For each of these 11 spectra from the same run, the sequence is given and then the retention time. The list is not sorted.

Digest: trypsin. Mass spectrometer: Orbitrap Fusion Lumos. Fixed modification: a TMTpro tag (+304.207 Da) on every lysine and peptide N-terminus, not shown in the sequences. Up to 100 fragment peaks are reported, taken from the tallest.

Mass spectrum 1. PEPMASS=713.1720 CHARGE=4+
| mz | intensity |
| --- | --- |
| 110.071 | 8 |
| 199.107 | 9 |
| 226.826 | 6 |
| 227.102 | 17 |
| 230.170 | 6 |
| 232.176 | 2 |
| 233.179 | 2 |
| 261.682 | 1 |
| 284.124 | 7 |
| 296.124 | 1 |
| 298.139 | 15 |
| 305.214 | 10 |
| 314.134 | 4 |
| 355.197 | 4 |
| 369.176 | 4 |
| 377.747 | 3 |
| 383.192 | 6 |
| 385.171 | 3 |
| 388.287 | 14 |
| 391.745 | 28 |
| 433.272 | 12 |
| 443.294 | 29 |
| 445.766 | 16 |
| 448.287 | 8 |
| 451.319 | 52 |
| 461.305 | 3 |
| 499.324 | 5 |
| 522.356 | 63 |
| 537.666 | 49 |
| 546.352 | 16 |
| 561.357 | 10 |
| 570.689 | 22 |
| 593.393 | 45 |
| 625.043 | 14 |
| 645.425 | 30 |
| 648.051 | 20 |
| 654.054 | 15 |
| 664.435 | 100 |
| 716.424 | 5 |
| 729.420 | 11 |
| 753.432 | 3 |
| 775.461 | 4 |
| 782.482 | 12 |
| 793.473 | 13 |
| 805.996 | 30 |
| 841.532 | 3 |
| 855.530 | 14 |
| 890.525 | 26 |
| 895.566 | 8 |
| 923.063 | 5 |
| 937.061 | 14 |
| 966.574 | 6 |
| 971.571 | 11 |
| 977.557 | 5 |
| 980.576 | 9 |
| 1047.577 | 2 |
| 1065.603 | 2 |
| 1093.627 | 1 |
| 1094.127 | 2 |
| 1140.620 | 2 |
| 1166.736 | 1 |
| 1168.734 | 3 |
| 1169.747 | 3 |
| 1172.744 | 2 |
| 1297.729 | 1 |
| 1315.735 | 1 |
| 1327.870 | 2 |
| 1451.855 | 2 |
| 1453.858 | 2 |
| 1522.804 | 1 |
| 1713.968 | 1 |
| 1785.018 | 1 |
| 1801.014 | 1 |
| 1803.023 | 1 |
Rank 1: QLVHLKPADVYSPEAAAK (confidence 0.99)
Assignments:
| m/z | ion |
|---|---|
| 451.319 | y1 |
| 522.356 | y2 |
| 261.682 | y2(2+) |
| 593.393 | y3 |
| 664.435 | y4 |
| 793.473 | y5 |
| 890.525 | y6 |
| 445.766 | y6(2+) |
| 977.557 | y7 |
| 1140.620 | y8 |
| 1522.804 | y12 |
| 433.272 | b1 |
| 546.352 | b2 |
| 645.425 | b3 |
| 782.482 | b4 |
| 391.745 | b4(2+) |
| 895.566 | b5 |
| 448.287 | b5(2+) |
| 1327.870 | b6 |
| 443.294 | b6(3+) |
| 499.324 | b8(3+) |
| 805.996 | b9(2+) |
| 537.666 | b9(3+) |
| 855.530 | b10(2+) |
| 570.689 | b10(3+) |
| 937.061 | b11(2+) |
| 625.043 | b11(3+) |
| 980.576 | b12(2+) |
| 654.054 | b12(3+) |
| 1093.627 | b14(2+) |
| 729.420 | b14(3+) |
| 775.461 | y5-H2O |
| 1094.127 | y15-H2O(2+) |
| 971.571 | b12-H2O(2+) |
| 199.107 | int PE-CO |
| 227.102 | int PE |
| 284.124 | int PAD |
| 296.124 | int SPE-H2O |
| 298.139 | int PEA |
| 314.134 | int SPE |
| 369.176 | int PEAA |
| 383.192 | int PADV |
| 385.171 | int SPEA |
| 716.424 | int KPAD |
| 110.071 | Imm-H |
| 305.214 | tag ion |
tR = 65.5 min

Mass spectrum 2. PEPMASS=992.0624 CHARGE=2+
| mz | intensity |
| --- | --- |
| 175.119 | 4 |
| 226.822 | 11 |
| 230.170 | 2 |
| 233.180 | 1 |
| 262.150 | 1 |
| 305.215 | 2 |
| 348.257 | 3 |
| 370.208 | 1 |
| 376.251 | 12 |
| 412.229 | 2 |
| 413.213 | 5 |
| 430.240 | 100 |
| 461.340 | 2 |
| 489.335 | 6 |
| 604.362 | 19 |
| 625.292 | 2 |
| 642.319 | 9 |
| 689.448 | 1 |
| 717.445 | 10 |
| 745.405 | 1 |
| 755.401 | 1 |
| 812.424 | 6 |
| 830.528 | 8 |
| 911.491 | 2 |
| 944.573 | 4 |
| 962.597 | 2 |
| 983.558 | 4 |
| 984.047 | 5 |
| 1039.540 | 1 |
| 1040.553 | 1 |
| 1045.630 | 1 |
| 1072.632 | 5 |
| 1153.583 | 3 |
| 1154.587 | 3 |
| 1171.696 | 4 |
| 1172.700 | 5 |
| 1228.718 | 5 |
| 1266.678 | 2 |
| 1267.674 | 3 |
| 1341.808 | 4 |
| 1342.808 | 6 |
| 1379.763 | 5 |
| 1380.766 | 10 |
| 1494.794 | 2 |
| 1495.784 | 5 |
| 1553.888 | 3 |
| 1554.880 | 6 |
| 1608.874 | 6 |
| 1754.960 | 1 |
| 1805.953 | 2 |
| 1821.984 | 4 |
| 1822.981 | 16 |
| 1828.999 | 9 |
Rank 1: AIDLLNQVGIPDPASR (confidence 0.99)
Assignments:
| m/z | ion |
|---|---|
| 175.119 | y1 |
| 262.150 | y2 |
| 430.240 | y4 |
| 642.319 | y6 |
| 755.401 | y7 |
| 812.424 | y8 |
| 911.491 | y9 |
| 1153.583 | y11 |
| 1266.678 | y12 |
| 1379.763 | y13 |
| 1494.794 | y14 |
| 376.251 | b1 |
| 489.335 | b2 |
| 604.362 | b3 |
| 717.445 | b4 |
| 830.528 | b5 |
| 944.573 | b6 |
| 1072.632 | b7 |
| 1171.696 | b8 |
| 1228.718 | b9 |
| 1341.808 | b10 |
| 1553.888 | b12 |
| 412.229 | y4-H2O |
| 413.213 | y4-NH3 |
| 625.292 | y6-NH3 |
| 348.257 | a1 |
| 461.340 | a2 |
| 689.448 | a4 |
| 305.215 | tag ion |
| 1154.587 | y11 iso1 |
| 1172.700 | b8 iso1 |
| 1267.674 | y12 iso1 |
| 1342.808 | b10 iso1 |
tR = 85.5 min

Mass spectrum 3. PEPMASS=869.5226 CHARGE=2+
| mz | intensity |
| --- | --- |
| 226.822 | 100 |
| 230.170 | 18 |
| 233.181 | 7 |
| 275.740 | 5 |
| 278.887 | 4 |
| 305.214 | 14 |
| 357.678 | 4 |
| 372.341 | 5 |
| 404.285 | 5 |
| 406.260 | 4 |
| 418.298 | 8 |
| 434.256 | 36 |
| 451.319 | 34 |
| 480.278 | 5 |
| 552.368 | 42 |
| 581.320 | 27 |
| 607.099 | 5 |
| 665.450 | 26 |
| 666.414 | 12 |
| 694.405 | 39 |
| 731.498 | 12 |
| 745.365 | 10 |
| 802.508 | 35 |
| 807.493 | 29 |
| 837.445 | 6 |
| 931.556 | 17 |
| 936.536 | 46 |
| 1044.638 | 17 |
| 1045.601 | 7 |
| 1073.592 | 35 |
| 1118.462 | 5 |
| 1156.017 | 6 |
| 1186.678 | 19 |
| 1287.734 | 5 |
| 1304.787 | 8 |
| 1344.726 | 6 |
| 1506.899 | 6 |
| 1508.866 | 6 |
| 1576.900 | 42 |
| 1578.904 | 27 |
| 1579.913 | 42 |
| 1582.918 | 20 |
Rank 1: EFILEHLTK (confidence 0.99)
Assignments:
| m/z | ion |
|---|---|
| 451.319 | y1 |
| 552.368 | y2 |
| 665.450 | y3 |
| 802.508 | y4 |
| 931.556 | y5 |
| 1044.638 | y6 |
| 1304.787 | y8 |
| 434.256 | b1 |
| 581.320 | b2 |
| 694.405 | b3 |
| 807.493 | b4 |
| 936.536 | b5 |
| 1073.592 | b6 |
| 1186.678 | b7 |
| 1287.734 | b8 |
| 406.260 | a1 |
| 666.414 | a3 |
| 1045.601 | a6 |
| 305.214 | tag ion |
tR = 77.1 min

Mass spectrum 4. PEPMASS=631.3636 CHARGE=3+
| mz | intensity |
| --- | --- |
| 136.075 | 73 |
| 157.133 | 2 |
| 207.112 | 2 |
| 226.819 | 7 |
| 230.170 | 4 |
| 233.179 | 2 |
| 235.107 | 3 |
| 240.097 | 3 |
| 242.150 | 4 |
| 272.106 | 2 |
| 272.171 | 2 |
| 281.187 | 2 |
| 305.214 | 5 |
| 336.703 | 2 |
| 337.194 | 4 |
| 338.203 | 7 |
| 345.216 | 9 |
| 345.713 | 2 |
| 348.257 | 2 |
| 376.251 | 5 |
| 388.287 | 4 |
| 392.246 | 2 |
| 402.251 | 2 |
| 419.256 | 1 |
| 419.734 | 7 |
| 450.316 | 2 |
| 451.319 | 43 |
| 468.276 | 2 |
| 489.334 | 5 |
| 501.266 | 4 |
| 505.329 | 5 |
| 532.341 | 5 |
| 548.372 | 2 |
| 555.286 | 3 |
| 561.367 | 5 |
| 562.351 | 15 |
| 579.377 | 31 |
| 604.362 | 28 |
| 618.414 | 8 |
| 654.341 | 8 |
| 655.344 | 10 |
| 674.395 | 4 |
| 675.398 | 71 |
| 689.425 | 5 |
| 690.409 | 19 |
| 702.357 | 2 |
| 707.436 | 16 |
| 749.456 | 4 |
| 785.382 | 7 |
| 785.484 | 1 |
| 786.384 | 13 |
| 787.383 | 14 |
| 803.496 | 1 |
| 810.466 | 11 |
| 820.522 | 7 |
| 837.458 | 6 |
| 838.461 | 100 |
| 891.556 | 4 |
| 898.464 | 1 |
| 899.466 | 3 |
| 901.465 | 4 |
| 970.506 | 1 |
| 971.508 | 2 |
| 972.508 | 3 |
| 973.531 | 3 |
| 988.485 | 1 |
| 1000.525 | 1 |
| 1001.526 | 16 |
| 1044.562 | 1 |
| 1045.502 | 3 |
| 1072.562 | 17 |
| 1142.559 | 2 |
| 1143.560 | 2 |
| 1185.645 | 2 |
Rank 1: ALDAYYALQQK (confidence 0.99)
Assignments:
| m/z | ion |
|---|---|
| 451.319 | y1 |
| 579.377 | y2 |
| 707.436 | y3 |
| 820.522 | y4 |
| 891.556 | y5 |
| 376.251 | b1 |
| 489.334 | b2 |
| 604.362 | b3 |
| 675.398 | b4 |
| 838.461 | b5 |
| 1001.526 | b6 |
| 1072.562 | b7 |
| 1185.645 | b8 |
| 561.367 | y2-H2O |
| 562.351 | y2-NH3 |
| 689.425 | y3-H2O |
| 690.409 | y3-NH3 |
| 803.496 | y4-NH3 |
| 402.251 | y4-NH3(2+) |
| 348.257 | a1 |
| 810.466 | a5 |
| 973.531 | a6 |
| 1044.562 | a7 |
| 207.112 | int AY-CO |
| 235.107 | int AY |
| 242.150 | int LQ |
| 136.075 | Imm-Y |
| 305.214 | tag ion |
tR = 74.9 min

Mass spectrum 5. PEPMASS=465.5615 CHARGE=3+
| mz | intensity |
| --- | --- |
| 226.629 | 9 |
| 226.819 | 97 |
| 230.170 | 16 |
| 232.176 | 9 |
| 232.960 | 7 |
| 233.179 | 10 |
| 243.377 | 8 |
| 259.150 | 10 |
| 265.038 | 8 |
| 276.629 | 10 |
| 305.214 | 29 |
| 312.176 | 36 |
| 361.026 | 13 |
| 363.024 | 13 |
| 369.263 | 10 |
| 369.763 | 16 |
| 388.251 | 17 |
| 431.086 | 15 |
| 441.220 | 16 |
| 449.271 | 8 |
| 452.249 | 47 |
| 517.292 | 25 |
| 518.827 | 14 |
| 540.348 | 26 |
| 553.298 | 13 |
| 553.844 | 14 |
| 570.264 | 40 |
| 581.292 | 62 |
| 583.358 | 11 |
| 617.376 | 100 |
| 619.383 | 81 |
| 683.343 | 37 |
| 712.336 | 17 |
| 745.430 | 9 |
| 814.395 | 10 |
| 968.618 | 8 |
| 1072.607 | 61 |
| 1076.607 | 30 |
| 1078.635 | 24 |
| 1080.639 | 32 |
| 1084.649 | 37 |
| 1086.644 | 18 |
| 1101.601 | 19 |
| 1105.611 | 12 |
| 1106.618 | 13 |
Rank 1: M(+15.99)EMLEEHR (confidence 0.99)
Assignments:
| m/z | ion |
|---|---|
| 312.176 | y2 |
| 441.220 | y3 |
| 570.264 | y4 |
| 683.343 | y5 |
| 814.395 | y6 |
| 452.249 | b1 |
| 581.292 | b2 |
| 712.336 | b3 |
| 276.629 | y4-H2O(2+) |
| 517.292 | b2-CH4SO |
| 553.298 | a2 |
| 305.214 | tag ion |
tR = 38.2 min

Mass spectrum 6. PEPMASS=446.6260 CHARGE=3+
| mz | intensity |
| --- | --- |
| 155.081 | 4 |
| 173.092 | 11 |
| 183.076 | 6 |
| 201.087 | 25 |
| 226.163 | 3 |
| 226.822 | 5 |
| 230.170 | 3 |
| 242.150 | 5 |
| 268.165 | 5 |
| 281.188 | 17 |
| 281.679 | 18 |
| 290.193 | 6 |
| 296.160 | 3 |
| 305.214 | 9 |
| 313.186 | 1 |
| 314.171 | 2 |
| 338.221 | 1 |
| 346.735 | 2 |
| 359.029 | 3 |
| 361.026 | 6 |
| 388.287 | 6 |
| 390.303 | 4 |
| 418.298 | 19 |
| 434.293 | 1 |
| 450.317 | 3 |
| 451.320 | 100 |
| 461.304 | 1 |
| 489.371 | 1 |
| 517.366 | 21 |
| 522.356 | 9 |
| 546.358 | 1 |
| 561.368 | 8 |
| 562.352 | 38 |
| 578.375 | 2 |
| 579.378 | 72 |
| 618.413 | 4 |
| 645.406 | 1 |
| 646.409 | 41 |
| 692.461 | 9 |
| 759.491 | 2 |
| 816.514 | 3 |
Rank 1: LVELGAK (confidence 0.90); IVEIGAK (confidence 0.10)
Assignments, assuming the first:
| m/z | ion |
|---|---|
| 451.320 | y1 |
| 226.163 | y1(2+) |
| 522.356 | y2 |
| 579.378 | y3 |
| 290.193 | y3(2+) |
| 692.461 | y4 |
| 346.735 | y4(2+) |
| 418.298 | b1 |
| 517.366 | b2 |
| 646.409 | b3 |
| 759.491 | b4 |
| 816.514 | b5 |
| 434.293 | y1-NH3 |
| 561.368 | y3-H2O |
| 562.352 | y3-NH3 |
| 281.679 | y3-NH3(2+) |
| 338.221 | y4-NH3(2+) |
| 390.303 | a1 |
| 489.371 | a2 |
| 618.413 | a3 |
| 242.150 | int LGA |
| 305.214 | tag ion |
tR = 68.0 min

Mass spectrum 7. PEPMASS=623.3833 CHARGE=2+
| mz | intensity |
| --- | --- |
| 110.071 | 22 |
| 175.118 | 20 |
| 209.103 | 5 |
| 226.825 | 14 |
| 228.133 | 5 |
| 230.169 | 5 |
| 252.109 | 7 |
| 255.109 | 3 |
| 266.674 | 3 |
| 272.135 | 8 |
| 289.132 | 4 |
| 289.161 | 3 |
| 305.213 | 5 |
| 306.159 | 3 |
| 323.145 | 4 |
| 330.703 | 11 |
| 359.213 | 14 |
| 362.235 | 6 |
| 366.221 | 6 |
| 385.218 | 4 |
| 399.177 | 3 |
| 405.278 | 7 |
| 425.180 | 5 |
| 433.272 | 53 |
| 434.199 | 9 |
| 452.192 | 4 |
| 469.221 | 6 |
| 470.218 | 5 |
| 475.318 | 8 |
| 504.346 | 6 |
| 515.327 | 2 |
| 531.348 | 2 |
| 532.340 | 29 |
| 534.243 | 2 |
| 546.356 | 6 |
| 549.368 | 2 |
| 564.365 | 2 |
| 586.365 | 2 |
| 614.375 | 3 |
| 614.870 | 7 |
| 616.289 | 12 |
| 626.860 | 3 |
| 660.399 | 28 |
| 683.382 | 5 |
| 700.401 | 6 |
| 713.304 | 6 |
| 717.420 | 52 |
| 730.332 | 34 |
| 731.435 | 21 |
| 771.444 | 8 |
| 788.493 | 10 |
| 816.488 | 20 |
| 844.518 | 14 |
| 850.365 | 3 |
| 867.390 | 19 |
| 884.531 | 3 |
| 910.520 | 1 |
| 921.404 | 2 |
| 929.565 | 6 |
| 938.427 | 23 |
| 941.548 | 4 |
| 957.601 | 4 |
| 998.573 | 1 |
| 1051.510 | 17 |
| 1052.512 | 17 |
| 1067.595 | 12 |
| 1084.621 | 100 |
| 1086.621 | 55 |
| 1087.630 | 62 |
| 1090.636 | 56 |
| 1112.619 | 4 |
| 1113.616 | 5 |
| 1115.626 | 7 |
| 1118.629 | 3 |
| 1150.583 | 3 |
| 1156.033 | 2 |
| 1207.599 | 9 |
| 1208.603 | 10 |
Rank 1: GIANALLNR (confidence 0.99)
Assignments:
| m/z | ion |
|---|---|
| 175.118 | y1 |
| 289.161 | y2 |
| 515.327 | y4 |
| 586.365 | y5 |
| 700.401 | y6 |
| 771.444 | y7 |
| 884.531 | y8 |
| 362.235 | b1 |
| 475.318 | b2 |
| 546.356 | b3 |
| 660.399 | b4 |
| 731.435 | b5 |
| 844.518 | b6 |
| 957.601 | b7 |
| 272.135 | y2-NH3 |
| 385.218 | y3-NH3 |
| 683.382 | y6-NH3 |
| 614.375 | prec-H2O(2+) |
| 614.870 | prec-NH3(2+) |
| 305.213 | tag ion |
Likely co-fragmented peptide: QVQGVLAHNFYMR/3 at m/z 623.00, with y2 306.159, y3 469.221, b2 532.340, y4 616.289, b4 717.420, y5 730.332, b5 816.488, y6 867.390, b6 929.565, y7 938.427, y8 1051.510, y9 1150.583, y10 1207.599
tR = 66.0 min

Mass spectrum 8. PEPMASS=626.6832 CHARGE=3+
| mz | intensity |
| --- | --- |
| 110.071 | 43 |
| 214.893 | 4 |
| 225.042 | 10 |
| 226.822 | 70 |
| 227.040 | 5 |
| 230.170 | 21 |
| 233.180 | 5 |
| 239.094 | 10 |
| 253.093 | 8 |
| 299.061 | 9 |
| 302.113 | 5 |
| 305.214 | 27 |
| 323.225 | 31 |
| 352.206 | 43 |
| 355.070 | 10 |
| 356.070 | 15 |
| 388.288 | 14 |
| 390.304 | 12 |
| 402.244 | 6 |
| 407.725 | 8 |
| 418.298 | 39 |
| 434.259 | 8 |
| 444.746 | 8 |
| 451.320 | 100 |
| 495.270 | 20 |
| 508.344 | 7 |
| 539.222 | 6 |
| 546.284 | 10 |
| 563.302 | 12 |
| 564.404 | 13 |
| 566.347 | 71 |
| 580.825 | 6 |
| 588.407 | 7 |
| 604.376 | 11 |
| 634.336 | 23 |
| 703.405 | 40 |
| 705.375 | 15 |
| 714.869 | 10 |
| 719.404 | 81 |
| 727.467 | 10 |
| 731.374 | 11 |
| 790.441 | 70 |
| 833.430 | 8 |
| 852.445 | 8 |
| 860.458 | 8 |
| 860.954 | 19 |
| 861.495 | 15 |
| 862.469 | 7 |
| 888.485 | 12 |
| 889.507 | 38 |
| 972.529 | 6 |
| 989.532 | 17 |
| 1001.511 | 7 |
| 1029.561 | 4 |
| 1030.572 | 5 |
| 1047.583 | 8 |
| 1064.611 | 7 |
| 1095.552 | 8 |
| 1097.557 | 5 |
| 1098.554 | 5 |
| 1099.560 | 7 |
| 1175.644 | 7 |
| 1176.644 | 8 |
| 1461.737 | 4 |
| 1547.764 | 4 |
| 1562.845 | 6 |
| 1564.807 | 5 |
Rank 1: LWDAVTGQHDK (confidence 0.99)
Assignments:
| m/z | ion |
|---|---|
| 451.320 | y1 |
| 566.347 | y2 |
| 703.405 | y3 |
| 352.206 | y3(2+) |
| 888.485 | y5 |
| 444.746 | y5(2+) |
| 989.532 | y6 |
| 495.270 | y6(2+) |
| 418.298 | b1 |
| 604.376 | b2 |
| 719.404 | b3 |
| 790.441 | b4 |
| 889.507 | b5 |
| 1047.583 | b7 |
| 1175.644 | b8 |
| 407.725 | y4-NH3(2+) |
| 1029.561 | b7-H2O |
| 390.304 | a1 |
| 253.093 | int HD |
| 302.113 | int WD |
| 110.071 | Imm-H |
| 305.214 | tag ion |
| 1030.572 | b7-H2O iso1 |
| 1176.644 | b8 iso1 |
tR = 70.6 min

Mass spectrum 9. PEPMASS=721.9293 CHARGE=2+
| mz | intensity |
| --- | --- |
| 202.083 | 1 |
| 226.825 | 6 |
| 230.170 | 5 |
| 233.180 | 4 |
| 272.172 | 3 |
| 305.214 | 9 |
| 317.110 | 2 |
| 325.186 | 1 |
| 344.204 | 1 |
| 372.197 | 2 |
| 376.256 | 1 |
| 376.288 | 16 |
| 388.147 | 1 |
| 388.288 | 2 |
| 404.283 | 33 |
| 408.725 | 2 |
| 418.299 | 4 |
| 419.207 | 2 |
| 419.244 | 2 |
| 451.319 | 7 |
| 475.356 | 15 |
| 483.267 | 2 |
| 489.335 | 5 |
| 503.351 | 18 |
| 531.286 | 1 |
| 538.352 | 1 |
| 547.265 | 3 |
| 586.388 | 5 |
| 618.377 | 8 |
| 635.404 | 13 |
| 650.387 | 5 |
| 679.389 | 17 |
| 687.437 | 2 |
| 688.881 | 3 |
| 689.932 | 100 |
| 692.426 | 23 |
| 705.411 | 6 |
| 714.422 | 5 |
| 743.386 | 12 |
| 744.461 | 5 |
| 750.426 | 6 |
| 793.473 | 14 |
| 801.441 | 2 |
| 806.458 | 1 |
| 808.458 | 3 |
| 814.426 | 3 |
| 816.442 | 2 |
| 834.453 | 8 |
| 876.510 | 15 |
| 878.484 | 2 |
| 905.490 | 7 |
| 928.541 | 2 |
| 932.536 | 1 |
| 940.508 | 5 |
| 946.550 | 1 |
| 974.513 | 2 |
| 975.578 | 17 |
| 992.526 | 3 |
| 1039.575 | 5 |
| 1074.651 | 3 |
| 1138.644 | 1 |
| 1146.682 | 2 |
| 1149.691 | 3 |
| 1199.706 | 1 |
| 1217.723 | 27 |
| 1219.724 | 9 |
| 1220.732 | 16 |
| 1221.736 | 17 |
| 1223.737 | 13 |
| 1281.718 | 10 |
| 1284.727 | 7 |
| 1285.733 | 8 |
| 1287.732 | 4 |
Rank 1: VVM(+15.99)TGPSK (confidence 0.99)
Assignments:
| m/z | ion |
|---|---|
| 451.319 | y1 |
| 538.352 | y2 |
| 635.404 | y3 |
| 692.426 | y4 |
| 793.473 | y5 |
| 940.508 | y6 |
| 1039.575 | y7 |
| 404.283 | b1 |
| 503.351 | b2 |
| 650.387 | b3 |
| 808.458 | b5 |
| 618.377 | y3-NH3 |
| 876.510 | y6-CH4SO |
| 975.578 | y7-CH4SO |
| 586.388 | b3-CH4SO |
| 687.437 | b4-CH4SO |
| 744.461 | b5-CH4SO |
| 928.541 | b7-CH4SO |
| 376.288 | a1 |
| 475.356 | a2 |
| 689.932 | prec-CH4SO(2+) |
| 305.214 | tag ion |
Likely co-fragmented peptide: LAESEASNDQAPVQM(+15.99)PR/3 at m/z 721.69, with y2 272.172, y3 419.207, b2 489.335, y4 547.265, b4 705.411, y6 743.386, y7 814.426, b5 834.453, b6 905.490, b7 992.526
tR = 45.2 min

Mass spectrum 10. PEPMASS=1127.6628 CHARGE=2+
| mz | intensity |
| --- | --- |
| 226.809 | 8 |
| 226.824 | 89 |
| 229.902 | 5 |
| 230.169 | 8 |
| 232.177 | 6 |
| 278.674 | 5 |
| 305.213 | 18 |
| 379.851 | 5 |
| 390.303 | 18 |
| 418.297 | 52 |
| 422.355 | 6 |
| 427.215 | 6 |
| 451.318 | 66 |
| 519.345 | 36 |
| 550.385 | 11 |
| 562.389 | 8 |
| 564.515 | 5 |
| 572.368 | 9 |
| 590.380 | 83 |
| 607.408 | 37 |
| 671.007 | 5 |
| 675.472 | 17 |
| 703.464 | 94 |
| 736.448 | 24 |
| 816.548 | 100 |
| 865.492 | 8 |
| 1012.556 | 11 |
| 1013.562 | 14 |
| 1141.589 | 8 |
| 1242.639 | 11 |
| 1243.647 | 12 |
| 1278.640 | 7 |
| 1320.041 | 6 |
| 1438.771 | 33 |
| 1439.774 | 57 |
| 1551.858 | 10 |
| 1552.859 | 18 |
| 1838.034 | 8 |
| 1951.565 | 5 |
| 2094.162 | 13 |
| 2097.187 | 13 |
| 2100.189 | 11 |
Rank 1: ITAILPVTEFEEGVK (confidence 0.99)
Assignments:
| m/z | ion |
|---|---|
| 451.318 | y1 |
| 550.385 | y2 |
| 607.408 | y3 |
| 736.448 | y4 |
| 865.492 | y5 |
| 1012.556 | y6 |
| 1242.639 | y8 |
| 1438.771 | y10 |
| 1551.858 | y11 |
| 418.297 | b1 |
| 519.345 | b2 |
| 590.380 | b3 |
| 703.464 | b4 |
| 816.548 | b5 |
| 572.368 | b3-H2O |
| 390.303 | a1 |
| 562.389 | a3 |
| 675.472 | a4 |
| 427.215 | int PVTE |
| 305.213 | tag ion |
| 1013.562 | y6 iso1 |
| 1243.647 | y8 iso1 |
| 1439.774 | y10 iso1 |
| 1552.859 | y11 iso1 |
tR = 90.2 min

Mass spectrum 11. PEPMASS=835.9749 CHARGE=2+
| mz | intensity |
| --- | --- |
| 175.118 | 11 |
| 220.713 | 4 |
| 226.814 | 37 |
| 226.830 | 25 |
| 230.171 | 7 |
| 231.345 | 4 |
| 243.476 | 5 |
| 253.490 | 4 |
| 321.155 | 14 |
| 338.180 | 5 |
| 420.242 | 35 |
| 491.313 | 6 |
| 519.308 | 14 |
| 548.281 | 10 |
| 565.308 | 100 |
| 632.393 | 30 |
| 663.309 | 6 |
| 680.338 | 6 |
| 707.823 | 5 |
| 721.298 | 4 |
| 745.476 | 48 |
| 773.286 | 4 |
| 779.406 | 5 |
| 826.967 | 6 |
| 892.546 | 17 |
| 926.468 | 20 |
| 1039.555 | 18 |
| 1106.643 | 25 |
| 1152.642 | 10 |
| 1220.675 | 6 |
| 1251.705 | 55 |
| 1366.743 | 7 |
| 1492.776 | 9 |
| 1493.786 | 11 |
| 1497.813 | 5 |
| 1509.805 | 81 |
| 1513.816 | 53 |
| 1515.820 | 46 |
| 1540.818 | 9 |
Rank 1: DVLLFVDNIYR (confidence 0.99)
Assignments:
| m/z | ion |
|---|---|
| 175.118 | y1 |
| 338.180 | y2 |
| 565.308 | y4 |
| 680.338 | y5 |
| 779.406 | y6 |
| 926.468 | y7 |
| 1039.555 | y8 |
| 1152.642 | y9 |
| 1251.705 | y10 |
| 420.242 | b1 |
| 519.308 | b2 |
| 632.393 | b3 |
| 745.476 | b4 |
| 892.546 | b5 |
| 1106.643 | b7 |
| 1220.675 | b8 |
| 321.155 | y2-NH3 |
| 548.281 | y4-NH3 |
| 663.309 | y5-NH3 |
| 491.313 | a2 |
| 826.967 | prec-H2O(2+) |
tR = 90.0 min